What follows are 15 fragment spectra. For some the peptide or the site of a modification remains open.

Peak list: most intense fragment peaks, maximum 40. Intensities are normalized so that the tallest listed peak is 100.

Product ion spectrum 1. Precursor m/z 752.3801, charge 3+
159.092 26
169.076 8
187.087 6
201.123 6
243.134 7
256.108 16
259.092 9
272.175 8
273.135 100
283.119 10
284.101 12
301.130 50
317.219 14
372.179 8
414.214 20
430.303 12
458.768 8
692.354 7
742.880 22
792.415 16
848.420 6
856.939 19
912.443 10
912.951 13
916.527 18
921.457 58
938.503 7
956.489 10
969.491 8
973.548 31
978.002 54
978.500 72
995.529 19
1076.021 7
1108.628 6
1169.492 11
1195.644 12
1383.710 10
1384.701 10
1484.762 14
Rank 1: no peptide assigned
Precursor neutral mass: 2254.118 Da

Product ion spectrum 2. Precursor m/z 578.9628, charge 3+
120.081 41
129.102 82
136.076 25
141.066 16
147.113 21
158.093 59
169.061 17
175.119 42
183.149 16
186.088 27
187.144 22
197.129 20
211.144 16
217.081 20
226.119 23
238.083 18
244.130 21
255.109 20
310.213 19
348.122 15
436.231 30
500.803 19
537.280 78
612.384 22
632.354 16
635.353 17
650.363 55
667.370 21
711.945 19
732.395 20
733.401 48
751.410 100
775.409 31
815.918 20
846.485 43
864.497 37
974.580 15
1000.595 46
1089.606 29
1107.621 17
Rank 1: NASEMIDKLT[-18.0106]LTFNR
Certainty: moderate, 70%
Lower-ranked matches: NASEMID[-18.0106]KLTLTFNR [very weak, 15%]
The site of the modification is ambiguous.
Precursor neutral mass: 1733.867 Da
Peak assignments (first sequence): 175.12 = y1; 436.23 = y3; 537.28 = y4; 650.36 = y5; 733.40 = y6; 846.49 = y7; 974.58 = y8; 1089.61 = y9; 667.37 = y11++; 775.41 = y13++; 186.09 = b2; 632.35 = y5-H2O; 169.06 = b2-NH3; 255.11 = b3-H2O; 158.09 = a2; 197.13 = int. LT[-18.0106]; 217.08 = int. SE; 244.13 = int. DK; 310.21 = int. LT[-18.0106]L; 348.12 = int. SEM; 120.08 = imm. F

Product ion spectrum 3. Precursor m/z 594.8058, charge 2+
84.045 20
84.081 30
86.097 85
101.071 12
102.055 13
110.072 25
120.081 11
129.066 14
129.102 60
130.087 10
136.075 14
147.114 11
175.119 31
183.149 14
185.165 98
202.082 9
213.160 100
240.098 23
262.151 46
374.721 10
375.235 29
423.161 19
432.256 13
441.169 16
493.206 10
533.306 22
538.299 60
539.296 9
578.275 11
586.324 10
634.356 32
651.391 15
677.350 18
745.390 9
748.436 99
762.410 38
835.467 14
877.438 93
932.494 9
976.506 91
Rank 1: [-18.0106]-EQNSPIYISR
Certainty: moderate, 75%
Lower-ranked matches: none
Precursor neutral mass: 1187.597 Da
Peak assignments: 175.12 = y1; 262.15 = y2; 375.24 = y3; 538.30 = y4; 748.44 = y6; 374.72 = y6++; 835.47 = y7; 240.10 = b2; 441.17 = b4; 634.36 = y5-NH3; 423.16 = b4-H2O; 84.05 = a1; 202.08 = int. NS; 86.10 = imm. L/I; 101.07 = imm. Q; 102.06 = imm. E; 136.08 = imm. Y

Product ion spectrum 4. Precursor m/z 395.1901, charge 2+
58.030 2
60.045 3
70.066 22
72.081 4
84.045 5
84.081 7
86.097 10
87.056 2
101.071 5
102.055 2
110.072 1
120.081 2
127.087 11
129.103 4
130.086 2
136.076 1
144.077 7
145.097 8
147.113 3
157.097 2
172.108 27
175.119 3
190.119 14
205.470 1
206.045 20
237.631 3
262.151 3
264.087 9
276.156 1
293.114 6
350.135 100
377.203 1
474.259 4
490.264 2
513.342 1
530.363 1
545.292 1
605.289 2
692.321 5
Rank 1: PSDVESR
Certainty: strong, 85%
Lower-ranked matches: none
Mods: none
Share of listed intensity explained: 17%
Precursor neutral mass: 788.366 Da
Peak assignments: 175.12 = y1; 262.15 = y2; 490.26 = y4; 605.29 = y5; 692.32 = y6; 157.10 = a2; 60.05 = imm. S; 70.07 = imm. P; 72.08 = imm. V; 84.05 = imm. E-H2O; 102.06 = imm. E

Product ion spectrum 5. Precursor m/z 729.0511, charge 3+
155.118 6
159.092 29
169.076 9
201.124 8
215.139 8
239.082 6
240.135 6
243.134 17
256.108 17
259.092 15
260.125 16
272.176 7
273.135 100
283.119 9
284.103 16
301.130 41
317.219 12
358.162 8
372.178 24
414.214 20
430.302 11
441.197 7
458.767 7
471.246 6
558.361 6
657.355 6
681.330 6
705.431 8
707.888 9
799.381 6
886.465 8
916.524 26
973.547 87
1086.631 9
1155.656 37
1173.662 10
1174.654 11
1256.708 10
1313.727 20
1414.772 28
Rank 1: none found
Precursor neutral mass: 2184.131 Da

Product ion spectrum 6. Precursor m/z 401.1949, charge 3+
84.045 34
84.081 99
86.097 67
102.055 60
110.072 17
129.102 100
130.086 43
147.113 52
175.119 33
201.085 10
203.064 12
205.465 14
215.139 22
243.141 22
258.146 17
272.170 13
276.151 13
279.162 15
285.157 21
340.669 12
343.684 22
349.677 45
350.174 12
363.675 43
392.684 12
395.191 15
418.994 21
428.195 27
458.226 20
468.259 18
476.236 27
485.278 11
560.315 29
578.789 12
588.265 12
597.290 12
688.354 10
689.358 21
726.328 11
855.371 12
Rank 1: NKQ[-17.0265]VSDAEAEK
Certainty: weak, 40%
Lower-ranked matches: N[-17.0265]KQVSDAEAEK [very weak, 5%]
The site of the modification is ambiguous.
Precursor neutral mass: 1200.563 Da
Peak assignments (first sequence): 147.11 = y1; 276.15 = y2; 476.24 = y4; 243.14 = b2; 726.33 = b7; 363.68 = b7++; 855.37 = b8; 428.20 = b8++; 129.10 = y1-H2O; 130.09 = y1-NH3; 258.15 = y2-H2O; 458.23 = y4-H2O; 395.19 = precursor-H2O+++; 84.05 = imm. E-H2O; 84.08 = imm. K-NH3; 102.06 = imm. E

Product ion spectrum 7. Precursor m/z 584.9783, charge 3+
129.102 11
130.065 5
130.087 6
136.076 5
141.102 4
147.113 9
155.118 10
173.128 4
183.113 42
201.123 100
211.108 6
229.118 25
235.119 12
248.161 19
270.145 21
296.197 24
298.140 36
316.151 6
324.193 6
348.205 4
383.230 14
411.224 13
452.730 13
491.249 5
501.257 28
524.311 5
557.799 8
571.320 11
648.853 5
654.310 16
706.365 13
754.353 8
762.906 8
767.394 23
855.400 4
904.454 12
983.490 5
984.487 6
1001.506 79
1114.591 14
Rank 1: DLLDT[-18.0106]VLPHLYNETK
Certainty: moderate, 80%
Lower-ranked matches: DLLD[-18.0106]TVLPHLYNETK [very weak, 5%]
The site of the modification is ambiguous.
Precursor neutral mass: 1751.913 Da
Peak assignments (first sequence): 147.11 = y1; 248.16 = y2; 491.25 = y4; 654.31 = y5; 767.39 = y6; 904.45 = y7; 452.73 = y7++; 1001.51 = y8; 501.26 = y8++; 1114.59 = y9; 557.80 = y9++; 648.85 = y11++; 706.37 = y12++; 762.91 = y13++; 229.12 = b2; 129.10 = y1-H2O; 130.09 = y1-NH3; 983.49 = y8-H2O; 984.49 = y8-NH3; 211.11 = b2-H2O; 324.19 = b3-H2O; 201.12 = a2; 155.12 = int. T[-18.0106]V-CO; 183.11 = int. T[-18.0106]V; 235.12 = int. PH; 296.20 = int. T[-18.0106]VL; 298.14 = int. DT[-18.0106]V; 348.21 = int. LPH; 411.22 = int. LDT[-18.0106]V; 754.35 = int. PHLYNE; 136.08 = imm. Y

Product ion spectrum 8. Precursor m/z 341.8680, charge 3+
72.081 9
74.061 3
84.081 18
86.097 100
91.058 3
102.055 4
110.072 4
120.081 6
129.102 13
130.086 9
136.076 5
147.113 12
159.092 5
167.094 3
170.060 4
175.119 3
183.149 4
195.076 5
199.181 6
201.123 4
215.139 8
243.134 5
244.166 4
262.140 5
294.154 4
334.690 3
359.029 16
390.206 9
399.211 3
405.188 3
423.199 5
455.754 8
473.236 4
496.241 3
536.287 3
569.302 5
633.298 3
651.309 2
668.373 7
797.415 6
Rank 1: ILEVH[+57.0215]IDK
Certainty: moderate, 75%
Lower-ranked matches: none
Precursor neutral mass: 1022.582 Da
Peak assignments: 147.11 = y1; 74.06 = y1++; 262.14 = y2; 569.30 = y4; 668.37 = y5; 334.69 = y5++; 797.42 = y6; 399.21 = y6++; 455.75 = y7++; 129.10 = y1-H2O; 130.09 = y1-NH3; 390.21 = y6-H2O++; 199.18 = a2; 215.14 = int. LE-CO; 243.13 = int. LE; 294.15 = int. VH[+57.0215]; 405.19 = int. EVH[+57.0215]-H2O; 423.20 = int. EVH[+57.0215]; 536.29 = int. LEVH[+57.0215]; 72.08 = imm. V; 84.08 = imm. K-NH3; 86.10 = imm. L/I; 102.06 = imm. E; 110.07 = imm. H

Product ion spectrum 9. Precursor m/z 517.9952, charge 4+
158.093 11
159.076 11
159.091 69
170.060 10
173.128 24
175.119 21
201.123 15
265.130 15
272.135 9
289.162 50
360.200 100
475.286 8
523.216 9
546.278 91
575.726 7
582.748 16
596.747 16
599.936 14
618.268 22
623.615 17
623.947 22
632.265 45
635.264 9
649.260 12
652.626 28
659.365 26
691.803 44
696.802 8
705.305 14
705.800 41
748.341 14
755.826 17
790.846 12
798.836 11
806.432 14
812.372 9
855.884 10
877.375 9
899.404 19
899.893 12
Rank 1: LSASSLTMESFAFLWAGGR plus a calcium ion in place of two protons (+37.947 Da), site not determined
Certainty: strong, 90%
Lower-ranked matches: none
Precursor neutral mass: 2067.952 Da
Peak assignments: 175.12 = y1; 289.16 = y3; 360.20 = y4; 546.28 = y5; 659.37 = y6; 806.43 = y7; 705.31 = y12++; 755.83 = y13++; 812.37 = y14++; 855.88 = y15++; 899.40 = y16++; 201.12 = b2; 158.09 = y1-NH3; 272.14 = y3-NH3; 265.13 = y5-NH3++; 173.13 = a2; 159.08 = int. SA; 159.09 = imm. W

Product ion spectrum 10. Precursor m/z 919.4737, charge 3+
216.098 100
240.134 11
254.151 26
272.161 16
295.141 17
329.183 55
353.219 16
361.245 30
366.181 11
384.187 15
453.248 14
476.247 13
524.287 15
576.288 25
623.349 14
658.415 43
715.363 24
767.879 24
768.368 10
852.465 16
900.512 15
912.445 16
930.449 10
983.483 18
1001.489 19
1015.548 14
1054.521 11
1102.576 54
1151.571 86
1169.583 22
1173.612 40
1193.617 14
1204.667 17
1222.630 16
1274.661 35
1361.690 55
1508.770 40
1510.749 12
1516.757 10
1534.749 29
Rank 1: LASVPAGGAVAVSAAPGSAAPAAGS[-18.0106]APAAAEEK
Certainty: very weak, 30%
Lower-ranked matches: LASVPAGGAVAVSAAPGSAAPAAGSAPAAAEE[-18.0106]K [very weak, 5%]
The site of the modification is ambiguous.
Precursor neutral mass: 2755.399 Da
Peak assignments (first sequence): 715.36 = y7; 912.45 = y10; 983.48 = y11; 1054.52 = y12; 1151.57 = y13; 576.29 = y13++; 1534.75 = y18; 767.88 = y18++; 1193.62 = y29++; 272.16 = b3; 1516.76 = y18-H2O; 254.15 = b3-H2O; 353.22 = b4-H2O; 1204.67 = b15-H2O; 216.10 = int. GSA; 240.13 = int. AAP; 295.14 = int. GS[-18.0106]AP; 329.18 = int. AVSA; 366.18 = int. PAAGS[-18.0106]; 384.19 = int. PGSAA; 453.25 = int. PAGGAV

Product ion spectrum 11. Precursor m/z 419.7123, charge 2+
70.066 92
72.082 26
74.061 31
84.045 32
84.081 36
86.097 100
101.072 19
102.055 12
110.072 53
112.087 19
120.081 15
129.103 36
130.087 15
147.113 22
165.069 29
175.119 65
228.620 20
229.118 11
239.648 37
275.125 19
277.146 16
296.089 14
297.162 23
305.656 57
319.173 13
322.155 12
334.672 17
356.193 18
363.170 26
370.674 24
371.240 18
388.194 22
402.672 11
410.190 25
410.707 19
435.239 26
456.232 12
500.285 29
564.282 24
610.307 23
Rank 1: IDGPHSGR
Certainty: very strong, 99%
Lower-ranked matches: none
Mods: none
Share of listed intensity explained: 47%
Precursor neutral mass: 837.410 Da
Peak assignments: 175.12 = y1; 319.17 = y3; 456.23 = y4; 228.62 = y4++; 277.15 = y5++; 610.31 = y6; 305.66 = y6++; 363.17 = y7++; 229.12 = b2; 410.71 = precursor-H2O++; 70.07 = imm. P; 86.10 = imm. L/I; 110.07 = imm. H; 112.09 = imm. R-NH3

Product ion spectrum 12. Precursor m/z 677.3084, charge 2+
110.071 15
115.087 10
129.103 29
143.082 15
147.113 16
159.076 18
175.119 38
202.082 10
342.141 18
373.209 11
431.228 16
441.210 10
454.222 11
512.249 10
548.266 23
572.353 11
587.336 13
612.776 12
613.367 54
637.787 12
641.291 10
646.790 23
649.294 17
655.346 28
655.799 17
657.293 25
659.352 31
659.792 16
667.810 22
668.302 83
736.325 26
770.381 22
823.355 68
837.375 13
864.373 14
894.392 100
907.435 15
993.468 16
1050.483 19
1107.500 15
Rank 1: EESTHDHTIER
Certainty: very strong, 99%
Lower-ranked matches: none
Mods: none
Share of listed intensity explained: 27%
Precursor neutral mass: 1352.602 Da
Peak assignments: 175.12 = y1; 655.35 = y5; 770.38 = y6; 907.44 = y7; 454.22 = y7++; 548.27 = y9++; 612.78 = y10++; 668.30 = precursor-H2O++; 110.07 = imm. H

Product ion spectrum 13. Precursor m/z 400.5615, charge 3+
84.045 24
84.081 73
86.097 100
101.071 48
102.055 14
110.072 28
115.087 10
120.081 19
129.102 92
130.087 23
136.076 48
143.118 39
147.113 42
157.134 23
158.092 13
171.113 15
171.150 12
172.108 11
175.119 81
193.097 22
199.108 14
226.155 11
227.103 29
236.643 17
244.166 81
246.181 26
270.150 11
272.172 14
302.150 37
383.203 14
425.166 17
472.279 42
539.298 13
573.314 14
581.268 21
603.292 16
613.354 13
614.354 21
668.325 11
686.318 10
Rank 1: [+57.0215]-AAKPTTTPEVK
Certainty: very weak, 25%
Lower-ranked matches: AAK[+57.0215]PTTTPEVK [very weak, 10%]
The site of the modification is ambiguous.
Precursor neutral mass: 1198.663 Da
Peak assignments (first sequence): 147.11 = y1; 246.18 = y2; 472.28 = y4; 236.64 = y4++; 129.10 = y1-H2O; 130.09 = y1-NH3; 101.07 = a1; 172.11 = a2; 84.05 = imm. E-H2O; 84.08 = imm. K-NH3; 102.06 = imm. E

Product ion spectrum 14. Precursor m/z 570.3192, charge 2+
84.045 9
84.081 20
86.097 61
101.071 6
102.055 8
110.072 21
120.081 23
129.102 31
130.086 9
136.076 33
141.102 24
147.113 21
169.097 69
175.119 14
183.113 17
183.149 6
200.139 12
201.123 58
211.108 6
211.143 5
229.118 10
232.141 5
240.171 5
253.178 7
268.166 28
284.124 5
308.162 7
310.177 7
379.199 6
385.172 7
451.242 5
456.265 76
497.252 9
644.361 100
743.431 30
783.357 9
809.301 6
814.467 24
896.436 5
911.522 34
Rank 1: EVPAVPE[+57.0215]TLK
Certainty: moderate, 70%
Lower-ranked matches: none
Precursor neutral mass: 1138.624 Da
Peak assignments: 147.11 = y1; 644.36 = y5; 743.43 = y6; 814.47 = y7; 911.52 = y8; 456.27 = y8++; 229.12 = b2; 129.10 = y1-H2O; 130.09 = y1-NH3; 211.11 = b2-H2O; 308.16 = b3-H2O; 379.20 = b4-H2O; 102.06 = a1; 201.12 = a2; 141.10 = int. PA-CO; 169.10 = int. PA; 268.17 = int. VPA; 284.12 = int. PE[+57.0215]; 385.17 = int. PE[+57.0215]T; 84.05 = imm. E-H2O; 84.08 = imm. K-NH3; 86.10 = imm. L/I

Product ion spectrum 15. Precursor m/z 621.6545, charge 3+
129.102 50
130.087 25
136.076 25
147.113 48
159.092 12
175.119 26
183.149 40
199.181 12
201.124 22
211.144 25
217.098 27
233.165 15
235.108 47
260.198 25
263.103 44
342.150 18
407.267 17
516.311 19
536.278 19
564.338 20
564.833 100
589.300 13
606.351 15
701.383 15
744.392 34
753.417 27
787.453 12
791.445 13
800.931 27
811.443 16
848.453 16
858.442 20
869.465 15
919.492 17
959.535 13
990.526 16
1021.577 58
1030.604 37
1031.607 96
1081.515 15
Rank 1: FDLSQNHPLGM[+31.9898]AIFLK
Certainty: strong, 85%
Lower-ranked matches: none
Mods: dioxidation on M11
Share of listed intensity explained: 37%
Precursor neutral mass: 1861.942 Da
Peak assignments: 147.11 = y1; 260.20 = y2; 407.27 = y3; 811.44 = y7; 1021.58 = y9; 744.39 = y13++; 800.93 = y14++; 858.44 = y15++; 263.10 = b2; 129.10 = y1-H2O; 130.09 = y1-NH3; 235.11 = a2

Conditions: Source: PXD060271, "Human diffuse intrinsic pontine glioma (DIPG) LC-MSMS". Sample organism: Homo sapiens. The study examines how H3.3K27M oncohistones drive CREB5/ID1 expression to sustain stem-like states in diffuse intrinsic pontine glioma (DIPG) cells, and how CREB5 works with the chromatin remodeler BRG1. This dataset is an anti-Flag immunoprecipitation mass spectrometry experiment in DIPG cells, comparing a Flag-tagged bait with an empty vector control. Protease: trypsin. Run on Q Exactive HF, fragmented with HCD.